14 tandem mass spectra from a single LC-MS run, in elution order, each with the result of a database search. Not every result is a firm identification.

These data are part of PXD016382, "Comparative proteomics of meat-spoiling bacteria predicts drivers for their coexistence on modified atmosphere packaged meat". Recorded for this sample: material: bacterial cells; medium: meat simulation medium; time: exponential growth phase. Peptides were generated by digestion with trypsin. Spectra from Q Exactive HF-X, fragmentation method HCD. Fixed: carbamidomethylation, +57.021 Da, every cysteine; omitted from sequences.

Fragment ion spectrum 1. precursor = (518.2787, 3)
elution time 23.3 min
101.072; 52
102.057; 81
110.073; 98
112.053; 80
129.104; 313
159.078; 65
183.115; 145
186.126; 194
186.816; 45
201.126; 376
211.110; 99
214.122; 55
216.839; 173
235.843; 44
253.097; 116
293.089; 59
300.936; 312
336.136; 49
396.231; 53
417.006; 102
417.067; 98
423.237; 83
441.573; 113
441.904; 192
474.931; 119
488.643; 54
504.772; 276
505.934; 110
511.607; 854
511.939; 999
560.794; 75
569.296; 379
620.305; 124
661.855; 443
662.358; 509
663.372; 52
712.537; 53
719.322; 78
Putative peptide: no peptide assigned

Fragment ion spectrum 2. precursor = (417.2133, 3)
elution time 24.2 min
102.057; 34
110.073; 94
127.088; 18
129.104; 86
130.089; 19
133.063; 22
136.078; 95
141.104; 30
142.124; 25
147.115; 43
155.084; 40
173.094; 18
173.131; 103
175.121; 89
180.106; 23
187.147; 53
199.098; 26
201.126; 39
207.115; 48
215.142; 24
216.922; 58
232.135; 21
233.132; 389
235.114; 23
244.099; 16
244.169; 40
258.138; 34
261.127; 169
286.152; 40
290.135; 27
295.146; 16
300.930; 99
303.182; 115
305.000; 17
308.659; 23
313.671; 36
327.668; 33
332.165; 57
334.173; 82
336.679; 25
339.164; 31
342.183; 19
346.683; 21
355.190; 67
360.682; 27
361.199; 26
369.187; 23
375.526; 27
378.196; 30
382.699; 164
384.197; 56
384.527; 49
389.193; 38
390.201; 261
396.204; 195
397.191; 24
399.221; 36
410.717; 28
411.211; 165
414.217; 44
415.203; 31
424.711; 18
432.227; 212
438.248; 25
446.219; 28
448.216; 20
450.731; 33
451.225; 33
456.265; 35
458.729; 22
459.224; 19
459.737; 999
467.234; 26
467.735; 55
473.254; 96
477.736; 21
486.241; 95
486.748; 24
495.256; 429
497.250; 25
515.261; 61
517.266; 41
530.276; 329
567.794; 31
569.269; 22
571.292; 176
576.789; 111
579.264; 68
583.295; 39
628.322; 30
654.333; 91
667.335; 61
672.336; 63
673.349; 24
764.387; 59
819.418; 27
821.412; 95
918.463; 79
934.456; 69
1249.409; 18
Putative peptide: PYAPGPHGPNSR
ID confidence: fairly high
Close rivals: none in contention
Mods: none; Formula: C55H80N18O16; Theoretical neutral mass: 1248.6000 Da; Precursor error: +14.5 ppm; Bond coverage: 9 of 11; Stretches of unproven order: P9-S11
Peaks accounted for:
* 175.12 = y1
* 473.25 = y4
* 530.28 = y5
* 667.34 = y6
* 334.17 = y6^2
* 764.39 = y7
* 382.70 = y7^2
* 821.41 = y8
* 411.21 = y8^2
* 918.46 = y9
* 459.74 = y9^2
* 495.26 = y10^2
* 576.79 = y11^2
* 261.13 = b2
* 332.17 = b3
* 486.24 = b5
* 583.30 = b6
* 360.68 = b7^2
* 389.19 = b8^2
* 450.73 = y9-H2O^2
* 451.23 = y9-NH3^2
* 233.13 = a2
* 127.09 = int. PG-CO
* 155.08 = int. PG
* 446.22 = int. PGPHG
* 110.07 = Imm-H
* 136.08 = Imm-Y

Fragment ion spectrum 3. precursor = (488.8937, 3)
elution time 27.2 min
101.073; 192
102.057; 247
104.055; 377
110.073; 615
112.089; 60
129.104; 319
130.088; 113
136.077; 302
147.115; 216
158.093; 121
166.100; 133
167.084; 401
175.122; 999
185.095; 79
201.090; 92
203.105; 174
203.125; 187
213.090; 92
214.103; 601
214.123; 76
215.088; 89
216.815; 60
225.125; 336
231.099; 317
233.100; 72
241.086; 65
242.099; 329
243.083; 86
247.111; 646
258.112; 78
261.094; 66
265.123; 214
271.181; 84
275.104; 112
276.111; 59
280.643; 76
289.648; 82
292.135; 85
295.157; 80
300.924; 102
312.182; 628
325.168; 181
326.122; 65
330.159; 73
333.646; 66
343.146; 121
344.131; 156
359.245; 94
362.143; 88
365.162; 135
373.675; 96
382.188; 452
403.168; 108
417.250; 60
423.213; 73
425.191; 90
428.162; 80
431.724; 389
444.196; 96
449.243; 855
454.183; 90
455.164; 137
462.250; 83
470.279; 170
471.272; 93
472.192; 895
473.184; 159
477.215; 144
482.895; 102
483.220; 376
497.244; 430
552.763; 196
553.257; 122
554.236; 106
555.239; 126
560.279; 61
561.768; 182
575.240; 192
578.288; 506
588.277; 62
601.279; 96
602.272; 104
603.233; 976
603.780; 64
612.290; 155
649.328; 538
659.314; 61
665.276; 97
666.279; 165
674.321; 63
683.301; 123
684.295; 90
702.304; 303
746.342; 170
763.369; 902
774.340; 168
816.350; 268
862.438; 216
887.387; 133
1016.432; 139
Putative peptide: no peptide assigned

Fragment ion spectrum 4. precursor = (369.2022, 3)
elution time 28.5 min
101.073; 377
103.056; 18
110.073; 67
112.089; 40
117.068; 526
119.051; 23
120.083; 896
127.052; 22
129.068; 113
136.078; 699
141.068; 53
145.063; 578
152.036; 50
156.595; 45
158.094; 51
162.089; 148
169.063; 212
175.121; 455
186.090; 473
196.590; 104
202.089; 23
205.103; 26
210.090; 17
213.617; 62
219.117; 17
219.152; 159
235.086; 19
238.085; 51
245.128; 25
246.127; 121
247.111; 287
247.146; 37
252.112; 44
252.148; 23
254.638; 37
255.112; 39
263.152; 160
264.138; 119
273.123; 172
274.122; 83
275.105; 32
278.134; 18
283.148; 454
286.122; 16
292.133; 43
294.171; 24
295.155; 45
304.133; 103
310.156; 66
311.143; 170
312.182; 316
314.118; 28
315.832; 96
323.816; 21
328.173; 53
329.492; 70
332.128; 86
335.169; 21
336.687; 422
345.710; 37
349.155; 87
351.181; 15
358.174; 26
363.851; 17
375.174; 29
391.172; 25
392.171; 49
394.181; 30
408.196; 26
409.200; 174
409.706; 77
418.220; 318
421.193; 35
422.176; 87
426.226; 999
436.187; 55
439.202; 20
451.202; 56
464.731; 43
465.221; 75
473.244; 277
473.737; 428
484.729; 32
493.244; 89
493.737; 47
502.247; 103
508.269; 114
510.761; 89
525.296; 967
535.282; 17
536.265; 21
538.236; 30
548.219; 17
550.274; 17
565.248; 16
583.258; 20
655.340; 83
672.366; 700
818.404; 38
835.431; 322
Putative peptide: unidentified

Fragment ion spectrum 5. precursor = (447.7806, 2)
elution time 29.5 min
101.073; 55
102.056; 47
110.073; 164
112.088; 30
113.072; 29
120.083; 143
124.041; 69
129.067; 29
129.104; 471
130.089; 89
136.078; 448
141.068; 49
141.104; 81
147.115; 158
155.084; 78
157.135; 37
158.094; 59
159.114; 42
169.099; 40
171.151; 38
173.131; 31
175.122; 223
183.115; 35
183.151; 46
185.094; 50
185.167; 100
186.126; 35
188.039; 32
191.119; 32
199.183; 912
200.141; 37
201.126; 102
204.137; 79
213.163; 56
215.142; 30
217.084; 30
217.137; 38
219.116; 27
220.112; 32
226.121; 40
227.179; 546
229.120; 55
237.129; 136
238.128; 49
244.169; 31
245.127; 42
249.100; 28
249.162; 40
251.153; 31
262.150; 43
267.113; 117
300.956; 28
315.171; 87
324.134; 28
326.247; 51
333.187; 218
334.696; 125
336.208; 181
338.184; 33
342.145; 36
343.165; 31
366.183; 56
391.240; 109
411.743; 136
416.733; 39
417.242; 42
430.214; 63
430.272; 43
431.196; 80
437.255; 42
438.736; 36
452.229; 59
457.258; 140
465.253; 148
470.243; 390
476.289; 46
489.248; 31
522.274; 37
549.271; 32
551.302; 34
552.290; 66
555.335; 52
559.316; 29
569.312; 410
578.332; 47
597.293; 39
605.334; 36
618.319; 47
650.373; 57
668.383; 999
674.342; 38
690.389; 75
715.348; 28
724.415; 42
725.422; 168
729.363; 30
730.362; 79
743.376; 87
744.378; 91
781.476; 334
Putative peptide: ILVVHEGK
ID confidence: fairly high
Close rivals: none in contention
Mods: none; Formula: C41H71N11O11; Theoretical neutral mass: 893.5335 Da; Precursor error: +14.7 ppm; Bond coverage: 6 of 7; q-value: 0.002; Stretches of unproven order: H5-E6
Peaks accounted for:
* 147.12 = y1
* 204.14 = y2
* 470.24 = y4
* 569.31 = y5
* 668.38 = y6
* 334.70 = y6^2
* 391.24 = y7^2
* 227.18 = b2
* 326.25 = b3
* 129.10 = y1-H2O
* 130.09 = y1-NH3
* 186.13 = y2-H2O
* 315.17 = y3-H2O
* 452.23 = y4-H2O
* 551.30 = y5-H2O
* 552.29 = y5-NH3
* 650.37 = y6-H2O
* 199.18 = a2
* 185.17 = int. LV-CO
* 213.16 = int. LV
* 249.10 = int. HE-H2O
* 267.11 = int. HE
* 324.13 = int. HEG
* 336.21 = int. VVH
* 366.18 = int. VHE
* 465.25 = int. VVHE
* 102.06 = Imm-E
* 110.07 = Imm-H

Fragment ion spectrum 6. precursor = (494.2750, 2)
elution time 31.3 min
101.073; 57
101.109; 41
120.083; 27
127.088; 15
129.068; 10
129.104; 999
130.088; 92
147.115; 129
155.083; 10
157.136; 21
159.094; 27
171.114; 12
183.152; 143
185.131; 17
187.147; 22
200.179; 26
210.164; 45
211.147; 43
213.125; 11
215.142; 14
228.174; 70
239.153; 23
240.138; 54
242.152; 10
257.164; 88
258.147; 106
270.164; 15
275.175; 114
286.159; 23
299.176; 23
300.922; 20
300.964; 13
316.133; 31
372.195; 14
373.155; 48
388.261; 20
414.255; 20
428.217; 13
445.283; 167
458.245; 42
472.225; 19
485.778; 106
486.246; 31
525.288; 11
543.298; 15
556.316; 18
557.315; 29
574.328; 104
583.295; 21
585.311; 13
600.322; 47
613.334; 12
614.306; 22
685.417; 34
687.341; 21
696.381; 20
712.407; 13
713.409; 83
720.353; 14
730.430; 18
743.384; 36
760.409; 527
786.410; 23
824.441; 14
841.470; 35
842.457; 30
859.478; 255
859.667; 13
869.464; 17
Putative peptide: AGFVIHSEK
ID confidence: medium
Close rivals: none in contention
Peaks accounted for:
* 147.12 = y1
* 613.33 = y5
* 712.41 = y6
* 859.48 = y7
* 129.07 = b2
* 129.10 = y1-H2O
* 130.09 = y1-NH3
* 258.15 = y2-H2O
* 841.47 = y7-H2O
* 842.46 = y7-NH3
* 101.07 = a2
* 101.11 = Imm-K
* 120.08 = Imm-F
Likely interfering peptide: KVWEGIQK (2+, m/z 494.29): b2 228.17, y2 275.18, y3 388.26, b3 414.26, y4 445.28, b4 543.30, y5 574.33, b5 600.32, b6 713.41, y6 760.41

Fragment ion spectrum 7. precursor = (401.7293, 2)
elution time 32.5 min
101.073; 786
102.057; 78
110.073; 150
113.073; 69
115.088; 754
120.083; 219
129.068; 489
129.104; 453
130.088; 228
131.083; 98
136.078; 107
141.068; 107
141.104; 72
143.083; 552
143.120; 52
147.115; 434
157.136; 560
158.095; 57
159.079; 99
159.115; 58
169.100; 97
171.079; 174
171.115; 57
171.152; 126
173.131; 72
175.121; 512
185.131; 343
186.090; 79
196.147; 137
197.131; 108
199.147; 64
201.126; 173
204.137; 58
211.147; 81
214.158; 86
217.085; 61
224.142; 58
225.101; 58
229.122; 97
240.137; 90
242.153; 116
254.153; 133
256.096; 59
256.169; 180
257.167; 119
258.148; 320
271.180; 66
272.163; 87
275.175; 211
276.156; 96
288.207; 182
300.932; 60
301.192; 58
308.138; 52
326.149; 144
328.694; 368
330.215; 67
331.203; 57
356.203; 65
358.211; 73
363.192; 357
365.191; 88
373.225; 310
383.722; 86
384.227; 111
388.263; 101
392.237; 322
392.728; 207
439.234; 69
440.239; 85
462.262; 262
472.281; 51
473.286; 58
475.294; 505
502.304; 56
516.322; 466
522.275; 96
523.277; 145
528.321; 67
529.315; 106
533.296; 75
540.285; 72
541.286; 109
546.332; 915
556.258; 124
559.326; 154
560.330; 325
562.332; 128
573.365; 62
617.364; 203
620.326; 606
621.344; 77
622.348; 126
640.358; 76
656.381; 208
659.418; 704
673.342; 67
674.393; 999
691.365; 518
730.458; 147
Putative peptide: GAGTDIIR
ID confidence: medium
Close rivals: none in contention
Peaks accounted for:
* 175.12 = y1
* 288.21 = y2
* 516.32 = y4
* 617.36 = y5
* 674.39 = y6
* 129.07 = b2
* 186.09 = b3
* 271.18 = y2-NH3
* 656.38 = y6-H2O
* 328.69 = y6-H2O^2
* 101.07 = a2
* 158.10 = a3
* 392.73 = prec-H2O^2
Likely interfering peptide: AALASLQK (2+, m/z 401.25): b2 143.08, y1 147.12, b3 256.17, y2 275.18, y3 388.26, y4 475.29, y5 546.33, y6 659.42, y7 730.46

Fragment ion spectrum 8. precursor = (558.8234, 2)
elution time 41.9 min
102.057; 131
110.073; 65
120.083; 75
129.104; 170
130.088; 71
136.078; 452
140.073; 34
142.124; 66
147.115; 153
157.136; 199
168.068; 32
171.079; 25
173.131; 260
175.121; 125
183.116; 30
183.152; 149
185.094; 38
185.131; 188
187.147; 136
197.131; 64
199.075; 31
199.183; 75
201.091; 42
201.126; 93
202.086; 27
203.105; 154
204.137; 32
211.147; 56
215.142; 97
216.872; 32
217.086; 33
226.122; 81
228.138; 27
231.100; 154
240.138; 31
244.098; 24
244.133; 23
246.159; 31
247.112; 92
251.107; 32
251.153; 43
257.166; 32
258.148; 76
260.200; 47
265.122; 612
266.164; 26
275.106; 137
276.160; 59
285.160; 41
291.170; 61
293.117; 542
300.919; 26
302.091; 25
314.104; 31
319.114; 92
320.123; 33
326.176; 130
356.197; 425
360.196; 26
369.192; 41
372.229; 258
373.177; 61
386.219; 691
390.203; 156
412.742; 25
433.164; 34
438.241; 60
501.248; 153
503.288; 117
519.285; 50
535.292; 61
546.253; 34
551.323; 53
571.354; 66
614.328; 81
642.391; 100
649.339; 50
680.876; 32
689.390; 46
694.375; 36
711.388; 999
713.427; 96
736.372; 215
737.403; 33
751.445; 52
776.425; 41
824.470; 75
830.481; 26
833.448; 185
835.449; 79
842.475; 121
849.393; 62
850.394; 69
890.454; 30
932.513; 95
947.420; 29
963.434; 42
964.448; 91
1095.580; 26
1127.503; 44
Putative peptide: ALVGSGISGDIK
ID confidence: fairly high
Close rivals: none in contention
Mods: none; Formula: C48H85N13O17; Theoretical neutral mass: 1115.6186 Da; Precursor error: +12.2 ppm; Bond coverage: 7 of 11; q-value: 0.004; Stretches of unproven order: A1-L2, G6-I7, S8-D10
Peaks accounted for:
* 147.12 = y1
* 260.20 = y2
* 519.29 = y5
* 689.39 = y7
* 776.43 = y8
* 833.45 = y9
* 932.51 = y10
* 185.13 = b2
* 129.10 = y1-H2O
* 130.09 = y1-NH3
* 157.14 = a2
Likely interfering peptide: KLSELAAEVSNYPQK (3+, m/z 559.64): y3 372.23, y4 535.29, b5 571.35, b6 642.39, y5 649.34, b7 713.43, y6 736.37, b8 842.48

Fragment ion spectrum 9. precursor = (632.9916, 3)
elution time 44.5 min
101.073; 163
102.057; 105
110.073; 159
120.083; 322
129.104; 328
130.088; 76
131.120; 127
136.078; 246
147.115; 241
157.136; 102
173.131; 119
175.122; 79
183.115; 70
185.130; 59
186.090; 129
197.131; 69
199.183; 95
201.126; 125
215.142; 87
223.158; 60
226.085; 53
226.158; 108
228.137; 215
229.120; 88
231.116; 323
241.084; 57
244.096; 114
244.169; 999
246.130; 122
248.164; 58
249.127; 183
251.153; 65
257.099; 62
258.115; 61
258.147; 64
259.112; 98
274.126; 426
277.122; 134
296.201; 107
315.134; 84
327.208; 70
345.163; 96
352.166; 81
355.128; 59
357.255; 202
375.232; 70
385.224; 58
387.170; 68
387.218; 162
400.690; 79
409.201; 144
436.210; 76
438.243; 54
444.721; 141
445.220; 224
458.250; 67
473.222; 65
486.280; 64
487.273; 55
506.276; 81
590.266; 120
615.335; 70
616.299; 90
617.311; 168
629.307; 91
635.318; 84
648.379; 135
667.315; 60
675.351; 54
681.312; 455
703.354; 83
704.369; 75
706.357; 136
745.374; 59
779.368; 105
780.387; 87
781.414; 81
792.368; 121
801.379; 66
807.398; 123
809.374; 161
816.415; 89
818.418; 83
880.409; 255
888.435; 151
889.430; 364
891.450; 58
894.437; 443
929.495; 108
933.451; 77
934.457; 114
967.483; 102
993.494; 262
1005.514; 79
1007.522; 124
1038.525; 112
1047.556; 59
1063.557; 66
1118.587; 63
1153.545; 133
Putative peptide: KDSGEVYINDQPISGFK
ID confidence: fairly high
Close rivals: none in contention
Mods: none; Formula: C84H129N21O29; Theoretical neutral mass: 1895.9265 Da; Precursor error: +13.9 ppm; Bond coverage: 7 of 16; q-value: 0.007; Stretches of unproven order: K1-V6, D10-Q11, P12-I13, S14-F16
Peaks accounted for:
* 147.12 = y1
* 438.24 = y4
* 648.38 = y6
* 891.45 = y8
* 1005.51 = y9
* 1118.59 = y10
* 616.30 = b6
* 779.37 = b7
* 129.10 = y1-H2O
* 130.09 = y1-NH3
* 818.42 = y15-H2O^2
* 101.07 = Imm-Q
* 102.06 = Imm-E
* 120.08 = Imm-F
* 136.08 = Imm-Y
Likely interfering peptide: M(ox)KANELNALSTAEMVEK (3+, m/z 632.33): b5 590.27, y5 635.32, b6 703.35, y6 706.36, y7 807.40, b8 888.44, y8 894.44, y9 1007.52

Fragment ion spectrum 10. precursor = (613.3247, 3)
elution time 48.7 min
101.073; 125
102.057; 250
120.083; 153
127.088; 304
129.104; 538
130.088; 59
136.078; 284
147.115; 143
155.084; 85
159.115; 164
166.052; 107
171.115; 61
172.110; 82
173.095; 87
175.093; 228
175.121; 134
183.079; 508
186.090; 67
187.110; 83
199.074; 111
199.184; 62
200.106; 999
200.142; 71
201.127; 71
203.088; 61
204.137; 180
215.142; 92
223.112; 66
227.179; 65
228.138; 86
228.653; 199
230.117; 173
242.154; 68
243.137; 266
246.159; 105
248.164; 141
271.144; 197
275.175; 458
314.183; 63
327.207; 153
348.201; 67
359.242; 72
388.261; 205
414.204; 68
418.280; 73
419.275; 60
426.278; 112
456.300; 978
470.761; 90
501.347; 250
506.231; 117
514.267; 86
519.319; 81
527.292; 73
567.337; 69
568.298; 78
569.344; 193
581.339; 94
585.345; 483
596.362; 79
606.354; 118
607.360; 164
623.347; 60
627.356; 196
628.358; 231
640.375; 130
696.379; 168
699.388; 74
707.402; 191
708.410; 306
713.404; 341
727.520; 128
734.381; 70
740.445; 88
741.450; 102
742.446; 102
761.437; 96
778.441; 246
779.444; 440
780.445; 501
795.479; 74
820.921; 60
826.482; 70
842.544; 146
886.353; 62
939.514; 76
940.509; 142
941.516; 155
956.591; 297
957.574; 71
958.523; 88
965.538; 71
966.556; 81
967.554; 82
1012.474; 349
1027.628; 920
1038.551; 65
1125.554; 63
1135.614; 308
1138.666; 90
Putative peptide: no confident match

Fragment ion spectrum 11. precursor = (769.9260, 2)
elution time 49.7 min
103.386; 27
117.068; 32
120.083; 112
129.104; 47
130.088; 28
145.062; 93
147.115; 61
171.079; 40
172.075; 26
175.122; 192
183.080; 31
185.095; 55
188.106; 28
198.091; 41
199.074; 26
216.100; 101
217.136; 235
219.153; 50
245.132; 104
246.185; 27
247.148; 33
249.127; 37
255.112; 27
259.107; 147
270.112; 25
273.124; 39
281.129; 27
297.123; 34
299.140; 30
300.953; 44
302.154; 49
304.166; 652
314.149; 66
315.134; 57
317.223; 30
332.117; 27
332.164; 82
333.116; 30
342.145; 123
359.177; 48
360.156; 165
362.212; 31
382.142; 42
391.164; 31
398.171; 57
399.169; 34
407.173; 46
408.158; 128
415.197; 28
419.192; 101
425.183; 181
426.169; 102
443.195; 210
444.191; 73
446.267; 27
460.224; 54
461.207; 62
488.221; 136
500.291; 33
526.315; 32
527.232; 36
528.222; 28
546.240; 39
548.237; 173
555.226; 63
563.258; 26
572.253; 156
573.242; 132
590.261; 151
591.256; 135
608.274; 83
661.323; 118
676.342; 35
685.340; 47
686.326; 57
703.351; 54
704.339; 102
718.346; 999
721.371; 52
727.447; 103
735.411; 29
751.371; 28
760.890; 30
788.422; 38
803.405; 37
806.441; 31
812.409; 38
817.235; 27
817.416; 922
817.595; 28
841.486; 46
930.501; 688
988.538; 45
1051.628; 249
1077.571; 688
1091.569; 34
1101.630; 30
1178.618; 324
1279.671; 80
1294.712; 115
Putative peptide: unidentified

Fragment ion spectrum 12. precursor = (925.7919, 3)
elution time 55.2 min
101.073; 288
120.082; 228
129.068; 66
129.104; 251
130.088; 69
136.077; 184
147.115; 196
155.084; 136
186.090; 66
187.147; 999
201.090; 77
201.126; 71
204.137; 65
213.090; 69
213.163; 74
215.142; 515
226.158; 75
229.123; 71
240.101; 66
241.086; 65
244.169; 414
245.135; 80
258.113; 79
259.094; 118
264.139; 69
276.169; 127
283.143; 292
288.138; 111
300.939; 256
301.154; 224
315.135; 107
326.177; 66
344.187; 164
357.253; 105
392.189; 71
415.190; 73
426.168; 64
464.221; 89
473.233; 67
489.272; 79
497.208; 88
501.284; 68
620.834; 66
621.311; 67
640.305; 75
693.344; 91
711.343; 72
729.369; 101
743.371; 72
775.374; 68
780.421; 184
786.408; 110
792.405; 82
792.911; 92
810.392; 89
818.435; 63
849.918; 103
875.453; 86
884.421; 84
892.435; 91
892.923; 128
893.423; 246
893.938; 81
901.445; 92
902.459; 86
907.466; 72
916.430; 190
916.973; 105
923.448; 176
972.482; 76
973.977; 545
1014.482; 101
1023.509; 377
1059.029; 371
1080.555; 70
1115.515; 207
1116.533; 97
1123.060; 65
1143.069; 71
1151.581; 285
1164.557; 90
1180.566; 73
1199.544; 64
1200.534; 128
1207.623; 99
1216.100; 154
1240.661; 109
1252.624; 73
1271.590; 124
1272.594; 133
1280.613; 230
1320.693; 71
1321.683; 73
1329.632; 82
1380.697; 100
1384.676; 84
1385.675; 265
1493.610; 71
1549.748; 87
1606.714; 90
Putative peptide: unassigned

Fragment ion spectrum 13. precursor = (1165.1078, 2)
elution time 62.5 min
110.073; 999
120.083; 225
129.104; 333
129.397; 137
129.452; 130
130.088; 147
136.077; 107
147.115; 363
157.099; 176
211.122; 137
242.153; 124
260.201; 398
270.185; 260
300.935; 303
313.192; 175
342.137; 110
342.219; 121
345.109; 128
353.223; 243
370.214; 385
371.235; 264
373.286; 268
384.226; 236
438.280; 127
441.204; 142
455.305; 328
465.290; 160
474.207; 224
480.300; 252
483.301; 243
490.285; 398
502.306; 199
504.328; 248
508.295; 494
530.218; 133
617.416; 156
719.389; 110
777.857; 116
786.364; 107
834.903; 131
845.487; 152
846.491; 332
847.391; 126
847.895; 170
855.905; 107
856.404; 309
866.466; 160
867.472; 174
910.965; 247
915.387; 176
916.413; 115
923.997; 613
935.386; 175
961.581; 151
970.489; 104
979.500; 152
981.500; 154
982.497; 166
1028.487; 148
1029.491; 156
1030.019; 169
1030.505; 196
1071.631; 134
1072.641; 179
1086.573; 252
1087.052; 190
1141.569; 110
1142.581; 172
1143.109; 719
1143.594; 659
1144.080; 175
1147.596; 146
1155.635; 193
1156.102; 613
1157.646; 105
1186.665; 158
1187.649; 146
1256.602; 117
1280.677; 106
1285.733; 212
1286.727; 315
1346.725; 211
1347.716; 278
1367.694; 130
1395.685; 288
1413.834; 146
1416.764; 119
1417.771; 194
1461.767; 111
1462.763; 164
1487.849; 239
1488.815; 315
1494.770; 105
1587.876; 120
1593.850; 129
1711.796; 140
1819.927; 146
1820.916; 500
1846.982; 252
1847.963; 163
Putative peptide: none found

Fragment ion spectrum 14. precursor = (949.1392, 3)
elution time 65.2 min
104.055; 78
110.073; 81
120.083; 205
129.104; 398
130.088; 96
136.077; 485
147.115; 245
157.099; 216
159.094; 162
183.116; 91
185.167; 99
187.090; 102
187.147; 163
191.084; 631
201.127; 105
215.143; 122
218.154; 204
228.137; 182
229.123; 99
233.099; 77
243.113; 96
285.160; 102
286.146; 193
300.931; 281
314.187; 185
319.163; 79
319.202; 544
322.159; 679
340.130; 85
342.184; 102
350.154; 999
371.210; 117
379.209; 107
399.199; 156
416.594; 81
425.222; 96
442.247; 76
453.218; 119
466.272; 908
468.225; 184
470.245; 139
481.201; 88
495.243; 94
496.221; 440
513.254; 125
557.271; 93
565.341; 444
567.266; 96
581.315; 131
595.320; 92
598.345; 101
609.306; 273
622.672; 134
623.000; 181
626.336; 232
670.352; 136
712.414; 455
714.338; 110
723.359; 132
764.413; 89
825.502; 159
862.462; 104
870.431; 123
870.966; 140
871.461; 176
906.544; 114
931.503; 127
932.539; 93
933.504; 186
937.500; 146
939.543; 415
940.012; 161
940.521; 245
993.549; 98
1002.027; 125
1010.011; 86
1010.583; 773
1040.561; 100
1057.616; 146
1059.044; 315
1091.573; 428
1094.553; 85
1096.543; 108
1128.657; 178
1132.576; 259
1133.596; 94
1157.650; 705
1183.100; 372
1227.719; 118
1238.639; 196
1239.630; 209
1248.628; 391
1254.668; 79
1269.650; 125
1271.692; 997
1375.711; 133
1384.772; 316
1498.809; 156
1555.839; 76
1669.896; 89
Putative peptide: YWMTFNEINSALHFPVMSQGLTMK
ID confidence: fairly high
Close rivals: none in contention
Mods: none; Formula: C130H193N31O35S3; Theoretical neutral mass: 2844.3438 Da; Precursor error: +18.3 ppm; Bond coverage: 12 of 23; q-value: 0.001; Stretches of unproven order: Y1-W2, I8-L12, P15-M17, S18-L21, T22-M23
Peaks accounted for:
* 147.12 = y1
* 379.21 = y3
* 764.41 = y7
* 1091.57 = y10
* 1238.64 = y11
* 1375.71 = y12
* 937.50 = y17^2
* 1002.03 = y18^2
* 1059.04 = y19^2
* 1132.58 = y20^2
* 1183.10 = y21^2
* 1248.63 = y22^2
* 350.15 = b2
* 481.20 = b3
* 129.10 = y1-H2O
* 130.09 = y1-NH3
* 1239.63 = y22-H2O^2
* 322.16 = a2
* 104.06 = Imm-M
* 110.07 = Imm-H
* 120.08 = Imm-F
* 136.08 = Imm-Y
* 159.09 = Imm-W
Likely interfering peptide: GVAGGGNLNFANLFVFTAK (2+, m/z 949.02): b2 157.10, y2 218.15, b3 228.14, b4 285.16, y3 319.20, b5 342.18, y4 466.27, y5 565.34, b8 626.34, y6 712.41, y7 825.50, y8 939.54, y9 1010.58, y10 1157.65, y11 1271.69, y12 1384.77, y14 1555.84, y16 1669.90